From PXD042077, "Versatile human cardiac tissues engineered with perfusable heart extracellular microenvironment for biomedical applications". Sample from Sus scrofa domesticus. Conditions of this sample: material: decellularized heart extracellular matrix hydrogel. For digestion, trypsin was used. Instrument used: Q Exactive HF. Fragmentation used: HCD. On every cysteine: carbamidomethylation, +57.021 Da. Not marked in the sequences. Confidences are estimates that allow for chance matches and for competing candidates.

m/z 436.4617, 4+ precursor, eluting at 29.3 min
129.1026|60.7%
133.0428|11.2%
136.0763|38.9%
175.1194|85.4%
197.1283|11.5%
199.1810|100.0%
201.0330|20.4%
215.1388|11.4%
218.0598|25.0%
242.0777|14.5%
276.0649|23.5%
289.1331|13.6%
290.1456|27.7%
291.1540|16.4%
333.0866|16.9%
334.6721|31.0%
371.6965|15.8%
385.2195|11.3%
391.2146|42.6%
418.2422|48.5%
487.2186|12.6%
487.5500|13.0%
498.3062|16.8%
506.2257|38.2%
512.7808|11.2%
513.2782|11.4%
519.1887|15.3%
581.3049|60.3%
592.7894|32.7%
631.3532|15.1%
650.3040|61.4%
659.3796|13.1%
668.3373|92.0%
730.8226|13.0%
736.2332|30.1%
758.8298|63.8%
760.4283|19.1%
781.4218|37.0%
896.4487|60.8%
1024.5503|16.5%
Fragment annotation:
175.1194,y1+ +R
290.1456,y2+ +D
418.2422,y3+ +K
581.3049,y4+ +Y
291.1540,y4++
668.3373,y5+ +S
334.6721,y5++
781.4218,y6+ +L
391.2146,y6++
896.4487,y7+ +D
1024.5503,y8+ +K
512.7808,y8++
592.7894,y9++ +C
650.3040,y10++ +D
487.2186,y11+++ +C
758.8298,y12++ +G
506.2257,y12+++
199.1810,a2+
218.0598,internal-GC
276.0649,internal-CD
289.1331,internal-CK
333.0866,internal-GCD
519.1887,internal-DCKD
133.0428,imm. C(cam)
136.0763,imm. Y
487.5500,y11+++ isotope
513.2782,y8++ isotope
Candidates, best first:
- LIGCDCKDLSYKDR (confidence 0.99)
Modified residues: only the fixed ones
Molecular formula: C72H119N21O25S2
Theoretical neutral mass: 1741.8127 Da
Precursor mass error: +2.8 ppm
Bond coverage: 12 of 13
Order not shown by the fragments: none